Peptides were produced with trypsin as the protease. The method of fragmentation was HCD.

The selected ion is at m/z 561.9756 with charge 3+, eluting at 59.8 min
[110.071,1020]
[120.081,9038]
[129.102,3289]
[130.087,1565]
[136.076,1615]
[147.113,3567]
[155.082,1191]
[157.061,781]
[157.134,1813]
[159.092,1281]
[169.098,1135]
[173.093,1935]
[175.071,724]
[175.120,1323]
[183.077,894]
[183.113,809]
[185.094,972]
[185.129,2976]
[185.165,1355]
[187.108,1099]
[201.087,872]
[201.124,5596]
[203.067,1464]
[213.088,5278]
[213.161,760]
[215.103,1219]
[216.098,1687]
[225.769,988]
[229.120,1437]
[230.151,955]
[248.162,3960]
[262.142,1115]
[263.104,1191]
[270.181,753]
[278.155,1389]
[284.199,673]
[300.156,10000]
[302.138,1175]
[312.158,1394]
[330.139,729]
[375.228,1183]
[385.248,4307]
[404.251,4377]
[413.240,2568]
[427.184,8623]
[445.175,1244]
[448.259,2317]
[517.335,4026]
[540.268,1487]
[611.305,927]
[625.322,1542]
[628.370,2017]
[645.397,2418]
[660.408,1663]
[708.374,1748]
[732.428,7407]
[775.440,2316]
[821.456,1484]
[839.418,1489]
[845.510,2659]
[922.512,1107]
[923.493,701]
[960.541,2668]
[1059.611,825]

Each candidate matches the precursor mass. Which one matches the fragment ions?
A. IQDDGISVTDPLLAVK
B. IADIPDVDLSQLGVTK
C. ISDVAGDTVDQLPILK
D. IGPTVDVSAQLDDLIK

Option B, IADIPDVDLSQLGVTK. Compare the matched b and y ions: 1 for A, 14 for B, 2 for C and 1 for D.

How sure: high, 99%
Fragment matches:
129.102 → y1-H2O
130.087 → y1-NH3
147.113 → y1
157.134 → a2
185.129 → b2
230.151 → y2-H2O
248.162 → y2
270.181 → int(LGV)
300.156 → b3
312.158 → int(PDV)
385.248 → a4
404.251 → y4
413.240 → b4
427.184 → int(PDVD)
517.335 → y5
540.268 → int(PDVDL)
625.322 → b6
628.370 → y6-NH3
645.397 → y6
732.428 → y7
839.418 → b8
845.510 → y8
960.541 → y9
1059.611 → y10